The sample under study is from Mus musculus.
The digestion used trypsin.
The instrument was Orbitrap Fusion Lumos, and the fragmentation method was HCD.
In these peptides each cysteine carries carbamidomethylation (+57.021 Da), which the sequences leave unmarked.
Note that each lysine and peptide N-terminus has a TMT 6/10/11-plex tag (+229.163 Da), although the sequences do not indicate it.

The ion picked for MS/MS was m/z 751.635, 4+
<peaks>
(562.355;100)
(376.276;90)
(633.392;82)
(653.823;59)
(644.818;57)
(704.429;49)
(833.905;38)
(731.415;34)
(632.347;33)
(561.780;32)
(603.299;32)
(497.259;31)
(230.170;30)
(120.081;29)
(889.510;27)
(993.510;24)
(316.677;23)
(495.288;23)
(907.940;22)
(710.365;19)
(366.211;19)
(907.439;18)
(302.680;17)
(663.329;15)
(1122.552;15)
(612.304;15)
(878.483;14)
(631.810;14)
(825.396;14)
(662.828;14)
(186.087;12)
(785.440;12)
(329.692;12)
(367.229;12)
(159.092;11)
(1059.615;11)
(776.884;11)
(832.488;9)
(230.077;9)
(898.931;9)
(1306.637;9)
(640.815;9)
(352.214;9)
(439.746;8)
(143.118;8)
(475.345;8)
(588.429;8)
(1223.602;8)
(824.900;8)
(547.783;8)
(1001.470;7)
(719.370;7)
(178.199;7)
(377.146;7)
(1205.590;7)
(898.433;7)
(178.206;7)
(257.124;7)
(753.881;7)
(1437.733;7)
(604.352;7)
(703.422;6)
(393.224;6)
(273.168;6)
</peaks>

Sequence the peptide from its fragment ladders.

Precursor (4+) at m/z 751.635: neutral mass 3002.511 Da.

y ladder, starting at 19.018 for water plus a proton, read from the C-terminus:
y1 376.276: +357.258 = K(+229.16)
y2 562.355: +186.079 = W
y3 633.392: +71.037 = A
y4 704.429: +71.037 = A
y5 832.488: +128.059 = Q
y6 889.510: +57.022 = G
y8 1059.615: +170.105 = possibly A + V, or G + L/I
Gap between the last y ion and the whole peptide (MH+): 1943.90 = a stretch that the mass alone does not identify

Stepping through the b ions from the N-terminus, beginning from a proton (1.007):
b1 367.229: +366.222 = H with the terminal +229.16
b2 495.288: +128.059 = Q
b3 632.347: +137.059 = H
b4 731.415: +99.068 = V
b5 878.483: +147.068 = F
b6 993.510: +115.027 = D
b7 1122.552: +129.042 = E
b8 1223.602: +101.050 = T
b10 1437.733: +214.131 = possibly L/I + T

b 1437.733 plus y 1059.615 differs from the neutral mass plus two protons by 507.18 = a stretch that the mass alone does not identify

From these steps alone: HQHVFDET(214.131 Da)(507.18 Da)(170.105 Da)GQAAWK.

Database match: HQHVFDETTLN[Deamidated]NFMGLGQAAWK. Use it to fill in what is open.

214.131: TL, 214.132 by calculation
507.18: N[Deamidated]NFM, 507.179 by calculation
170.105: GL, 170.106 by calculation
Total: 3002.511 Da calculated, 3002.511 Da from the precursor.

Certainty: 85%
Also possible: HQHVFDETTLNN[Deamidated]FMGLGQAAWK, probability 15%
Ion assignments (first sequence):
F immonium 120.081
W immonium 159.092
int(GQ) 186.087
int(N[Deamidated]N) 230.077
whole tag 230.170
int(GQA) 257.124
y2-NH3²⁺ 273.168
b3²⁺ 316.677
b4²⁺ 366.211
b1 367.229
y1 376.276
int(N[Deamidated]NF) 377.146
b5²⁺ 439.746
b2 495.288
b6²⁺ 497.259
b7²⁺ 561.780
y2 562.355
b8-H2O²⁺ 603.299
a3 604.352
b8²⁺ 612.304
b3 632.347
y3 633.392
b9-H2O²⁺ 653.823
b9²⁺ 662.828
b9²⁺ iso1 663.329
a4 703.422
y4 704.429
b10-H2O²⁺ 710.365
b10²⁺ 719.370
b4 731.415
b11²⁺ 776.884
b12-H2O²⁺ 824.900
b12-NH3²⁺ 825.396
y5 832.488
b12²⁺ 833.905
b5 878.483
y6 889.510
b13-H2O²⁺ 898.433
b13-NH3²⁺ 898.931
b13²⁺ 907.439
b13²⁺ iso1 907.940
b6 993.510
b15²⁺ 1001.470
y8 1059.615
b7 1122.552
b8-H2O 1205.590
b8 1223.602
b9-H2O 1306.637
b10 1437.733